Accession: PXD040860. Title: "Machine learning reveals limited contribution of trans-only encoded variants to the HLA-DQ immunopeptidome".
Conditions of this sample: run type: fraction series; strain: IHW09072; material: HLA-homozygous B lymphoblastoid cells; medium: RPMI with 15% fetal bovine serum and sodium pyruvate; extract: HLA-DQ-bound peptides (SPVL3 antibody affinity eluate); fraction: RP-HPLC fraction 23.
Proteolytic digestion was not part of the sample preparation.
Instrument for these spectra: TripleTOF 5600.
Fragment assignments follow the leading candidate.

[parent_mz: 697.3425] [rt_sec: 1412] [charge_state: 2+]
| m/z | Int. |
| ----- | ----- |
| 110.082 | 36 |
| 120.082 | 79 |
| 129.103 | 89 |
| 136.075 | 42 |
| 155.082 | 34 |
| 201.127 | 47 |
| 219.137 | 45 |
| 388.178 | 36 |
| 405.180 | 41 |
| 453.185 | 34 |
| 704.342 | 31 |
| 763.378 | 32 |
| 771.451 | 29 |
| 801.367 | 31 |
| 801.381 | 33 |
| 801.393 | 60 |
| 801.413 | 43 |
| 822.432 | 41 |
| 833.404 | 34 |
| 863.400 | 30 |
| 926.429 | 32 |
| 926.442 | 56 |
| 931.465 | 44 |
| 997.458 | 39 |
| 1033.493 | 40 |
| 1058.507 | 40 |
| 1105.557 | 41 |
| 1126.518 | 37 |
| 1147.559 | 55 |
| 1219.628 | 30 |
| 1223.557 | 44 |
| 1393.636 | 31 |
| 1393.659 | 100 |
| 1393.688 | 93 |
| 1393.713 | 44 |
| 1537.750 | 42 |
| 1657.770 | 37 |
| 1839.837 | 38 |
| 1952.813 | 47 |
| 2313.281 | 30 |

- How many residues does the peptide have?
  13 residues.

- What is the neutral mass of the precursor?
  It is 1392.670 Da, since (m/z − 1.00728) × 2 gives that value.

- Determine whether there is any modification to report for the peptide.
  Modifications to report: none.

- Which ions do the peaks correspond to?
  {"926.44": "y8", "997.46": "y9 +A", "1126.52": "y10 +E", "1223.56": "y11 +P", "1033.49": "b9", "1147.56": "b11 +GG", "120.08": "imm. F"}

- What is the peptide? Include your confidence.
  LGPEAFRFDGGVE, probability 99%

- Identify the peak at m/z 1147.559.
  For m/z 1147.559, the assignment is b11: the first 11 residues (LGPEAFRFDGG), charge 1+.

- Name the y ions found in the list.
  y8, y9, y10 and y11.

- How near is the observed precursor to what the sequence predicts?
  Expected m/z 697.3410; deviation +2.2 ppm.